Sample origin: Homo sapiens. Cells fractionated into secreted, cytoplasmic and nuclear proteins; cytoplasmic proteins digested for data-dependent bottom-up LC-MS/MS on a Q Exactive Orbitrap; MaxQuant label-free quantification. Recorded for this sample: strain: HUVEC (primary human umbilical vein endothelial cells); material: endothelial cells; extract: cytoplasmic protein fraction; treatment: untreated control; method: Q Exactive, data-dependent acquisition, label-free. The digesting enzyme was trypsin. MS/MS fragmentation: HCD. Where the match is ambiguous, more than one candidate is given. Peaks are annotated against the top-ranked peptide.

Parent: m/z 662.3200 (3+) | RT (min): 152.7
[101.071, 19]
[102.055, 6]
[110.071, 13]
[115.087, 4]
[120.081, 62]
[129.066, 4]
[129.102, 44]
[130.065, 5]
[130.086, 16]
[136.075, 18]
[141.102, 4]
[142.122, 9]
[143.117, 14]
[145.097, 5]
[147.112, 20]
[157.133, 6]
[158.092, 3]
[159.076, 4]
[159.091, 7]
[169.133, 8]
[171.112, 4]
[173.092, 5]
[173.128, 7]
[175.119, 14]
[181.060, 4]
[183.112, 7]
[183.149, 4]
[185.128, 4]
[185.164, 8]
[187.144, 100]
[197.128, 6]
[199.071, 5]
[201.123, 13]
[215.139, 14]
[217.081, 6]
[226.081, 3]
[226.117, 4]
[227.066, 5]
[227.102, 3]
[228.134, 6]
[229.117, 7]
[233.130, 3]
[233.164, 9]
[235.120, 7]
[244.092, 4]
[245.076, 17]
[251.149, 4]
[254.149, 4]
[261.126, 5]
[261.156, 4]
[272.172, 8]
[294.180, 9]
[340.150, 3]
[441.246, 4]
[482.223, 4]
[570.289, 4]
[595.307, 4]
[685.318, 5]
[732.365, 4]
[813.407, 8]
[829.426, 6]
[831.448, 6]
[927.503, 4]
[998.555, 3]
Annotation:
mz,ion
147.112,y1
294.180,y2
441.246,y3
570.289,y4
685.318,y5
813.407,y6
215.139,b2
129.102,y1-H2O
130.086,y1-NH3
197.128,b2-H2O
187.144,a2
101.071,imm(Q)
102.055,imm(E)
120.081,imm(F)
Candidates, best first:
1) TIEDLDEN(deam)QLKDEFFK	0.45
2) TIEDLDENQ(deam)LKDEFFK	0.25
3) TIEDLDENQLKDEFFK selected as M+1	0.15
Protein: Damage-control phosphatase ARMT1 (ARMT1, Q9H993); Protein positions: 168-183; Protein's organism: Homo sapiens